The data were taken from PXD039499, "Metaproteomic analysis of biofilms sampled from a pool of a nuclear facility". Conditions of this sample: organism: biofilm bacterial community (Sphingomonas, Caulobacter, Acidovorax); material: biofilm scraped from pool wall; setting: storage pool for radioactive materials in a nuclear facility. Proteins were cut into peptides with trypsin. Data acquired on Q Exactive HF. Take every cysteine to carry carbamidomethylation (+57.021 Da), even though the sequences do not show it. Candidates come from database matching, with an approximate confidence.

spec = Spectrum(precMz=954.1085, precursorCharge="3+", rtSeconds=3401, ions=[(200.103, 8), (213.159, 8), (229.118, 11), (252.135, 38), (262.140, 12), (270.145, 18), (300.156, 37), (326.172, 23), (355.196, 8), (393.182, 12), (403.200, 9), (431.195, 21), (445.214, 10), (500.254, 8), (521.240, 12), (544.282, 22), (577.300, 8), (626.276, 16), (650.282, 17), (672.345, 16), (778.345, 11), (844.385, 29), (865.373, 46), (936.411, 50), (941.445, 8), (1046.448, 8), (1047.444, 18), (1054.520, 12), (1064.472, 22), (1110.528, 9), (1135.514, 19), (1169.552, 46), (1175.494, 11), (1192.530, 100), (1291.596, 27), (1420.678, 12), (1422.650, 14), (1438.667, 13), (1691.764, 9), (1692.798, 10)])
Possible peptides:
1. VEAMIQGDPLDPATMVGAQASQEQMDK | almost certain
Modified residues: none
Chemical formula: C118H194N32O44S3
Monoisotopic mass: 2859.3089 Da
Precursor error: -1.8 ppm
Explained intensity: 93%
Bond coverage: 21 of 26
Precursor neutral mass: 2859.304 Da
Residues the ladder does not order: V1-E2, G7-D8, P12-T14, D26-K27
Peak identities: {"200.103": "int AQ", "229.118": "b(2)", "252.135": "int PAT-H2O", "262.140": "y(2)", "270.145": "int PAT", "300.156": "b(3)", "326.172": "int DPL", "393.182": "y(3)", "403.200": "a(4)", "431.195": "b(4)", "445.214": "int EAMI", "500.254": "int PATMV", "521.240": "y(4)", "544.282": "b(5)", "650.282": "y(5)", "672.345": "b(6)", "778.345": "y(6)", "844.385": "b(8)", "865.373": "y(7)", "936.411": "y(8)", "941.445": "b(9)", "1046.448": "y(9)-H2O", "1047.444": "y(9)-NH3", "1054.520": "b(10)", "1064.472": "y(9)", "1135.514": "y(10)", "1169.552": "b(11)", "1175.494": "y(11)-NH3", "1192.530": "y(11)", "1291.596": "y(12)", "1420.678": "b(14)-H2O", "1422.650": "y(13)", "1438.667": "b(14)", "1691.764": "y(16)"}